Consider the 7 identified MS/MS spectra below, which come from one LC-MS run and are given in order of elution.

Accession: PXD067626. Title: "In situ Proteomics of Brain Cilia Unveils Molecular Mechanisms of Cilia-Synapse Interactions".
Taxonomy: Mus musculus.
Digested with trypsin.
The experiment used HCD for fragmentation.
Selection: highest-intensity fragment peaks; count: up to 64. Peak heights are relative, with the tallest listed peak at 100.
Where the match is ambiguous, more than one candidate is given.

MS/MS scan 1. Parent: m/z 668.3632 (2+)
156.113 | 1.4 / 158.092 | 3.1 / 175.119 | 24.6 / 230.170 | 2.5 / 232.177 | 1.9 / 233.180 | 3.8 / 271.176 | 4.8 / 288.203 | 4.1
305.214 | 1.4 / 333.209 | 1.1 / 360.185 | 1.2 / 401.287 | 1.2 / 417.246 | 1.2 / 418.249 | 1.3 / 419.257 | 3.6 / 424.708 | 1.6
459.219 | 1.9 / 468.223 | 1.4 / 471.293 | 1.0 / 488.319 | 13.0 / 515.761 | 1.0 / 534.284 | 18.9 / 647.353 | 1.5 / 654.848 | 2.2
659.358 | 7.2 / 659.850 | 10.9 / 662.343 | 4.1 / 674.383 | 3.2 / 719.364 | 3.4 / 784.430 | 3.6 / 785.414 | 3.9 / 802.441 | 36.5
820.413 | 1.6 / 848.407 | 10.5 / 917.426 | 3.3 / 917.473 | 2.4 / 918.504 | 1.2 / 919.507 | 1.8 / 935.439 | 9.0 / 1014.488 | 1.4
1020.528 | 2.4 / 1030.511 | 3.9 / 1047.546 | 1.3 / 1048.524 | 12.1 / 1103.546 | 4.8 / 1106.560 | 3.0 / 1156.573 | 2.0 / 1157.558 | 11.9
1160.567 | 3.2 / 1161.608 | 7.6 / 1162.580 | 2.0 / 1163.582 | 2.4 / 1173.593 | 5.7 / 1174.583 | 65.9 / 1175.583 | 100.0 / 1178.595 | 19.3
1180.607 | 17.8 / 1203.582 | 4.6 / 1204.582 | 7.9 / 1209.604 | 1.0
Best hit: (tmtpro)-NDQGESLIR - 99%
Mass error: +0.3 ppm; Bonds covered: 8 of 8; Source protein: Protein MON2 homolog (Mon2, Q80TL7); Protein positions: 913-921; Measured neutral mass: 1334.712 Da; Order not shown by the fragments: none
Explained peaks: 802.441 [y7], 175.119 [y1], 534.284 [b2], 488.319 [y4], 1048.524 [b7], 659.850 [p-NH3^2+], 848.407 [b5], 935.439 [b6], 1161.608 [b8], 659.358 [p-H2O^2+], 271.176 [y2-NH3], 288.203 [y2], 662.343 [b3], 785.414 [y7-NH3], 1030.511 [b7-H2O], 419.257 [b1], 784.430 [y7-H2O], 719.364 [b4], 917.426 [b6-H2O], 674.383 [y6], 158.092 [y1-NH3], 917.473 [y8], 1020.528 [a7], 820.413 [a5], 305.214 [cleaved tag], 401.287 [y3], 471.293 [y4-NH3]

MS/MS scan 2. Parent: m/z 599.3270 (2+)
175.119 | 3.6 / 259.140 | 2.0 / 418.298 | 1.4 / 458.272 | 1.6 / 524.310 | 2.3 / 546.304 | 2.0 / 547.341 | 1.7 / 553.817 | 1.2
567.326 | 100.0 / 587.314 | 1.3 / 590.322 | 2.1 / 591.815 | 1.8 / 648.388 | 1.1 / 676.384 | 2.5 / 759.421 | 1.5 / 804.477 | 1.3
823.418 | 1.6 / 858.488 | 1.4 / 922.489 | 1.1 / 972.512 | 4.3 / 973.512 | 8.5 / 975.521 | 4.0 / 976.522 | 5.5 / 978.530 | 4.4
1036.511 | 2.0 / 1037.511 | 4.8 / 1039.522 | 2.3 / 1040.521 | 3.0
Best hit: (tmtpro)-LEEM(ox)VTR - 90%
Mass error: -0.1 ppm; Bonds covered: 6 of 6; Source protein: Tumor susceptibility gene 101 protein (Tsg101, Q61187); Protein positions: 271-277; Measured neutral mass: 1196.639 Da; Order not shown by the fragments: none
Explained peaks: 567.326 [p-CH4SO^2+], 175.119 [y1], 676.384 [b3], 590.322 [p-H2O^2+], 259.140 [y2-NH3], 547.341 [b2], 823.418 [b4], 458.272 [y4-CH4SO], 759.421 [b4-CH4SO], 418.298 [b1], 858.488 [b5-CH4SO], 587.314 [y5-CH4SO], 922.489 [b5], 648.388 [a3]

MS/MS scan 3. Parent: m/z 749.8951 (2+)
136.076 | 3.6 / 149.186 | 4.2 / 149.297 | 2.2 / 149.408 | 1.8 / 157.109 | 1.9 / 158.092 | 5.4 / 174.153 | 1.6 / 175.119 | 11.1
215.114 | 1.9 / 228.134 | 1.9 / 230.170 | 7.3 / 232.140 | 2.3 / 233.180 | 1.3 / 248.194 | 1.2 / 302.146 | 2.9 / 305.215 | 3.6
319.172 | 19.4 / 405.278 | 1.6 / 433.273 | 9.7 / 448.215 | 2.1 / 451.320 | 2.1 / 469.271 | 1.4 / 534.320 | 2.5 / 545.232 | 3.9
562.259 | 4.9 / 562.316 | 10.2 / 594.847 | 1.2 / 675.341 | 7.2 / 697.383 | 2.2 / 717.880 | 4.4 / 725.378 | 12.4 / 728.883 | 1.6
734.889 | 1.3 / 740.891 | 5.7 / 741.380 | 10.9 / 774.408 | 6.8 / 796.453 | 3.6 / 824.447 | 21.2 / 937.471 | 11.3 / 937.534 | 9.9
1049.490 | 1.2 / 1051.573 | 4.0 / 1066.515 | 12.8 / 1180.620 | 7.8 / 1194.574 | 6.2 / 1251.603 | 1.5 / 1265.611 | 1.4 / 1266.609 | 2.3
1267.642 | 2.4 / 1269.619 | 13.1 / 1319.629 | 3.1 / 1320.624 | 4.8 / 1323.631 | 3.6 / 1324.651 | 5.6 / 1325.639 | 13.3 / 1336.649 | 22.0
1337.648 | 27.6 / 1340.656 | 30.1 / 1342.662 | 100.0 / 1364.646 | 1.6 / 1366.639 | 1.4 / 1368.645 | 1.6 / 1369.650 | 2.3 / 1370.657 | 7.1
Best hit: (tmtpro)-QEYVLNESGR - 99%
Mass error: +0.6 ppm; Bonds covered: 9 of 9; Source protein: Protein-glutamine gamma-glutamyltransferase K (Tgm1, Q9JLF6); Protein positions: 264-273; Measured neutral mass: 1497.776 Da; Order not shown by the fragments: none
Explained peaks: 824.447 [b4], 319.172 [y3], 1066.515 [y9], 725.378 [b3], 937.471 [y8], 175.119 [y1], 741.380 [p-NH3^2+], 562.316 [b2], 937.534 [b5], 433.273 [b1], 1180.620 [b7], 675.341 [y6], 774.408 [y7], 740.891 [p-H2O^2+], 158.092 [y1-NH3], 562.259 [y5], 1051.573 [b6], 545.232 [y5-NH3], 136.076 [Y immonium], 305.215 [cleaved tag], 796.453 [a4], 302.146 [y3-NH3], 534.320 [a2], 1267.642 [b8], 232.140 [y2], 697.383 [a3], 448.215 [y4], 215.114 [y2-NH3], 157.109 [y1-H2O], 228.134 [internal LN], 405.278 [a1], 1049.490 [y9-NH3]

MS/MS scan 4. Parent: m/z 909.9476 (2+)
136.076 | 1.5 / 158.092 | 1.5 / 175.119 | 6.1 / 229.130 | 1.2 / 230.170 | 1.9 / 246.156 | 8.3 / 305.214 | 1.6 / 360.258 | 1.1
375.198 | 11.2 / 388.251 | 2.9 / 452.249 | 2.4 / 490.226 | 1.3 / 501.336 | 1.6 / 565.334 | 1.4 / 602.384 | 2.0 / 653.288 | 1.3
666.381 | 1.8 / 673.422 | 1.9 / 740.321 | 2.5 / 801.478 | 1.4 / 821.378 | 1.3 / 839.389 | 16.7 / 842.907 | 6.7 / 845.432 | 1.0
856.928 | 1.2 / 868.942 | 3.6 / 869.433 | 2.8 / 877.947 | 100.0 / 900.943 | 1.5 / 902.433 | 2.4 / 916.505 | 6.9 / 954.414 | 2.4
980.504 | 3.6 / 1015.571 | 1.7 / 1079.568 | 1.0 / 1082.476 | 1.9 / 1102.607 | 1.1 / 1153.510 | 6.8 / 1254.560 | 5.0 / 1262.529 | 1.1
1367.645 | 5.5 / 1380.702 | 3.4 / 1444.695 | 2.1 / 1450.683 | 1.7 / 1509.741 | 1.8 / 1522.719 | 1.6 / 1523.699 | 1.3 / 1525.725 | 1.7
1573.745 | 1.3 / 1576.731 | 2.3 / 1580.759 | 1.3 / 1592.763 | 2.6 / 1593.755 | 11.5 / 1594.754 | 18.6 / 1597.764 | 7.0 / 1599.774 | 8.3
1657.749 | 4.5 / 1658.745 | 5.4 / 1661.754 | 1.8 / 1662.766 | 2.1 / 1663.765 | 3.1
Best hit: (tmtpro)-M(ox)LTAQDVSYDEAR - 99%
Mass error: +0.9 ppm; Bonds covered: 12 of 12; Source protein: Spectrin beta chain (Sptbn2, Q68FG2); Protein positions: 1298-1310; Measured neutral mass: 1817.881 Da; Order not shown by the fragments: none
Explained peaks: 877.947 [p-CH4SO^2+], 839.389 [y7], 375.198 [y3], 246.156 [y2], 916.505 [b6-CH4SO], 1153.510 [y10], 175.119 [y1], 1367.645 [y12], 1254.560 [y11], 980.504 [b6], 1380.702 [b10-CH4SO], 740.321 [y6], 452.249 [b1], 954.414 [y8], 1444.695 [b10], 602.384 [b3-CH4SO], 673.422 [b4-CH4SO], 1082.476 [y9], 666.381 [b3], 1509.741 [b11-CH4SO], 1015.571 [b7-CH4SO], 305.214 [cleaved tag], 501.336 [b2-CH4SO], 136.076 [Y immonium], 158.092 [y1-NH3], 900.943 [p-H2O^2+], 565.334 [b2], 801.478 [b5-CH4SO], 653.288 [y5], 821.378 [y7-H2O], 1573.745 [b11], 490.226 [y4], 229.130 [y2-NH3], 1102.607 [b8-CH4SO], 1079.568 [b7]

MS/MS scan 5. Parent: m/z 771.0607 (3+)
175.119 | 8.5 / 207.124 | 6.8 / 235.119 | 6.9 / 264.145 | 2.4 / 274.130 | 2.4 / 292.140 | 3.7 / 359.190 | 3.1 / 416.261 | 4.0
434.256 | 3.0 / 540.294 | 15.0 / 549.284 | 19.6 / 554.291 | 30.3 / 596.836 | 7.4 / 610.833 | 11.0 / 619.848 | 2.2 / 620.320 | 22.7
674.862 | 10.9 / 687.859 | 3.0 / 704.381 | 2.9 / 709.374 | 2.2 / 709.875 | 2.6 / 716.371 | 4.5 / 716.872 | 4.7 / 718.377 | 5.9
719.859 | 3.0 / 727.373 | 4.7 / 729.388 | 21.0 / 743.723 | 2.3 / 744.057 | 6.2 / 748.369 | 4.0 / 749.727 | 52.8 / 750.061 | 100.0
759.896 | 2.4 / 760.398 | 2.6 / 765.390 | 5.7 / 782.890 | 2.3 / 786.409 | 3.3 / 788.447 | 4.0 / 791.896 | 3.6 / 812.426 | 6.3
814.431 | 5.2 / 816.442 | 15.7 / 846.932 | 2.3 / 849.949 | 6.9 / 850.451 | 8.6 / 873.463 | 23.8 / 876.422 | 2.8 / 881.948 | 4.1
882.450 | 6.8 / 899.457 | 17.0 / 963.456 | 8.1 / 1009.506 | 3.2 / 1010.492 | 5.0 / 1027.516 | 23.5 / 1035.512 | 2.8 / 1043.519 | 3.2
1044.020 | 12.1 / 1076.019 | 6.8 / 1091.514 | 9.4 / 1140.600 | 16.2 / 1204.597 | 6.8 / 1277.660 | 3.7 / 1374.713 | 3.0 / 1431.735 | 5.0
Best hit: (tmtpro)-EDAPVGPHLQSM(ox)PSEQIR - 99%
Mass error: +0.2 ppm; Bonds covered: 12 of 17; Source protein: Eukaryotic translation initiation factor 3 subunit A (Eif3a, P23116); Protein positions: 503-520; Measured neutral mass: 2310.160 Da; Order not shown by the fragments: P4-V5, P7-H8, P13-E15, Q16-I17
Explained peaks: 750.061 [p-CH4SO^3+ isotope], 749.727 [p-CH4SO^3+], 554.291 [b8^2+], 873.463 [b6], 1027.516 [y9-CH4SO], 620.320 [b3], 729.388 [y6], 549.284 [b2], 899.457 [y8-CH4SO], 1140.600 [y10-CH4SO], 816.442 [b5], 610.833 [b9^2+], 674.862 [b10^2+], 1091.514 [y9], 850.451 [y16-CH4SO^2+ isotope], 175.119 [y1], 963.456 [y8], 849.949 [y16-CH4SO^2+], 1204.597 [y10], 882.450 [y16^2+ isotope], 812.426 [y7-CH4SO], 718.377 [b11^2+], 765.390 [p-NH3^3+], 1431.735 [y13-CH4SO], 716.872 [y13-CH4SO^2+ isotope], 716.371 [y13-CH4SO^2+], 881.948 [y16^2+], 748.369 [y13^2+], 416.261 [y3], 788.447 [a5], 292.140 [internal GPH], 1277.660 [y11-CH4SO], 791.896 [b12^2+], 719.859 [y12^2+], 687.859 [y12-CH4SO^2+], 434.256 [b1], 1374.713 [y12-CH4SO], 876.422 [y7], 709.875 [b11-H2O^2+ isotope], 782.890 [b12-H2O^2+], 709.374 [b11-H2O^2+]

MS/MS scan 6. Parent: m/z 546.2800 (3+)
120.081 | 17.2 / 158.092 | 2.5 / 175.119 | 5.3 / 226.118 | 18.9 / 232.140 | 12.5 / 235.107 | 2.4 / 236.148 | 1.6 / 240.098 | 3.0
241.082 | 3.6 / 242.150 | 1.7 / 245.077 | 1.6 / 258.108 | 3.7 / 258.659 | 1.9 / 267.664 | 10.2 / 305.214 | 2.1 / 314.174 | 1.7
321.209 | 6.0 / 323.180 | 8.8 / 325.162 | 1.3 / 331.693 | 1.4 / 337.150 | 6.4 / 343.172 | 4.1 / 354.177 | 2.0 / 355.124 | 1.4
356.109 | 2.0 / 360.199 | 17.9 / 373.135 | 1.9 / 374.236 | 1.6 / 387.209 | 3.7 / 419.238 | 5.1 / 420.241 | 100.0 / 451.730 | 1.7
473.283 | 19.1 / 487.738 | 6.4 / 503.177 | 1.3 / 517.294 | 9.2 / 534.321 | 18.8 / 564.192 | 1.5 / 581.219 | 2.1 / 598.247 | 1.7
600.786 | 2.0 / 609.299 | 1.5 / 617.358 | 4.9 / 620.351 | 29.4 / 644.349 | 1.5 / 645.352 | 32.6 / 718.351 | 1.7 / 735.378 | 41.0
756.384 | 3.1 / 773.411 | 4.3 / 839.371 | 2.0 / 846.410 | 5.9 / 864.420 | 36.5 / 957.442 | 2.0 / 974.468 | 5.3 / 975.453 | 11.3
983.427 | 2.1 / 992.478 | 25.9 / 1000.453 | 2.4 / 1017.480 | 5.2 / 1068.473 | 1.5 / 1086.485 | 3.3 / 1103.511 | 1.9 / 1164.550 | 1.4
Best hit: (tmtpro)-DPQQEDFLQGR - 99%
Mass error: +0.3 ppm; Bonds covered: 10 of 10; Source protein: E3 ubiquitin-protein ligase UBR4 (Ubr4, A2AN08); Protein positions: 4353-4363; Measured neutral mass: 1635.818 Da; Order not shown by the fragments: none
Explained peaks: 420.241 [b1], 735.378 [y6], 864.420 [y7], 645.352 [b3], 620.351 [y5], 992.478 [y8], 473.283 [y4], 226.118 [internal PQ], 360.199 [y3], 120.081 [F immonium], 232.140 [y2], 975.453 [y8-NH3], 517.294 [b2], 487.738 [y8-H2O^2+], 846.410 [y7-H2O], 175.119 [y1], 974.468 [y8-H2O], 1017.480 [b6], 617.358 [a3], 773.411 [b4], 343.172 [y3-NH3], 258.108 [internal QE], 756.384 [b4-NH3], 240.098 [internal QE-H2O], 158.092 [y1-NH3], 1000.453 [b6-NH3], 305.214 [cleaved tag], 600.786 [y10-NH3^2+], 354.177 [internal PQQ], 373.135 [internal QED], 1103.511 [y9-NH3], 598.247 [internal PQQED], 242.150 [internal LQ], 718.351 [y6-NH3], 245.077 [internal ED], 609.299 [y10^2+], 1164.550 [b7], 355.124 [internal QED-H2O]

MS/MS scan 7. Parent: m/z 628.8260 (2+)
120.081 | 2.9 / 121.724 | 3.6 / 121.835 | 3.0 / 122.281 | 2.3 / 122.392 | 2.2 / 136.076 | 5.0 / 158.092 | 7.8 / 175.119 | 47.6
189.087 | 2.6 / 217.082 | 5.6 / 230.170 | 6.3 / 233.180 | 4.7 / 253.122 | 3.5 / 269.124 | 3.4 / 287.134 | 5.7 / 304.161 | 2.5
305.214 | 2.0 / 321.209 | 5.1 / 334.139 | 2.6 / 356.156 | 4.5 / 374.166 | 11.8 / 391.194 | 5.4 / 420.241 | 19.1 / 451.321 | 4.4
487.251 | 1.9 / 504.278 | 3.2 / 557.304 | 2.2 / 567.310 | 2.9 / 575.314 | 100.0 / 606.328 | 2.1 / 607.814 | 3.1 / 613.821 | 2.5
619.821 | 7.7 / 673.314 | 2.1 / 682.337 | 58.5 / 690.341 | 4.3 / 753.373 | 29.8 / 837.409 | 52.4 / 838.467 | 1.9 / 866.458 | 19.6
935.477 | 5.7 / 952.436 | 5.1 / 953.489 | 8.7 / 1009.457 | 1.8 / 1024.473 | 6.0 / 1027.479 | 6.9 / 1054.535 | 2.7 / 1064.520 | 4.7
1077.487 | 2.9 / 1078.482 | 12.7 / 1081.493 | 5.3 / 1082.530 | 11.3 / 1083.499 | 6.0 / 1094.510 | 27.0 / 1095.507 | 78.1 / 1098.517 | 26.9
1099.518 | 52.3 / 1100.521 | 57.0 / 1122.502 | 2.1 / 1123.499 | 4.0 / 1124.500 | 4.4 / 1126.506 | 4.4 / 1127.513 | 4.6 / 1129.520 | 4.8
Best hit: (tmtpro)-DFDALSER - 99%
Mass error: +0.4 ppm; Bonds covered: 7 of 7; Source protein: ADP-ribosylation factor-like protein 13B (Arl13b, Q640N2); Protein positions: 193-200; Measured neutral mass: 1255.637 Da; Order not shown by the fragments: none
Explained peaks: 575.314 [y5], 682.337 [b3], 837.409 [y7], 175.119 [y1], 753.373 [b4], 866.458 [b5], 420.241 [b1], 374.166 [y3-NH3], 1082.530 [b7], 953.489 [b6], 158.092 [y1-NH3], 619.821 [p-H2O^2+], 935.477 [b6-H2O], 287.134 [y2-NH3], 217.082 [internal SE], 391.194 [y3], 1064.520 [b7-H2O], 690.341 [y6], 504.278 [y4], 567.310 [b2], 120.081 [F immonium], 1054.535 [a7], 189.087 [internal SE-CO], 334.139 [internal FDA], 304.161 [y2], 557.304 [y5-H2O], 673.314 [y6-NH3], 305.214 [cleaved tag], 487.251 [y4-NH3], 838.467 [a5]